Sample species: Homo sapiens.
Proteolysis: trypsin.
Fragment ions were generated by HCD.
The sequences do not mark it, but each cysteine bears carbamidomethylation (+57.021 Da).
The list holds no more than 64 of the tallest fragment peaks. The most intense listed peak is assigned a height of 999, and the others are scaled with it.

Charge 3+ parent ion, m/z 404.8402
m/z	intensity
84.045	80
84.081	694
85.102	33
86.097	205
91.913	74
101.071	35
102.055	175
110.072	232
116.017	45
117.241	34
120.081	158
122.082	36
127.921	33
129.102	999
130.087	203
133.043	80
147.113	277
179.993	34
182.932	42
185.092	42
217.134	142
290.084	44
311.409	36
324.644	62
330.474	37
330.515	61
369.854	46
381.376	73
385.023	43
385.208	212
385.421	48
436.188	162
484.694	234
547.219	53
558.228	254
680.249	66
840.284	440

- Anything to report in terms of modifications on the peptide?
  No, none to report.

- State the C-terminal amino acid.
  Lysine, symbol K.

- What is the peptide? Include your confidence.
  #1 PFKCDECEK | 0.99

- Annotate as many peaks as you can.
  84.045 is immonium E-H2O | 84.081 is immonium K-NH3 | 102.055 is immonium E | 120.081 is immonium F | 129.102 is y1-H2O | 130.087 is y1-NH3 | 133.043 is immonium C(cam) | 147.113 is y1 | 217.134 is a2 | 324.644 is b5++ | 436.188 is y3 | 484.694 is y7++ | 547.219 is y4-H2O | 558.228 is y8++ | 680.249 is y5 | 840.284 is y6

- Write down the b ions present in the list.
  b5.

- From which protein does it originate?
  Zinc finger protein 606 (ZNF606, Q8WXB4), residues 539 to 547; number of other genes with the same peptide: 1.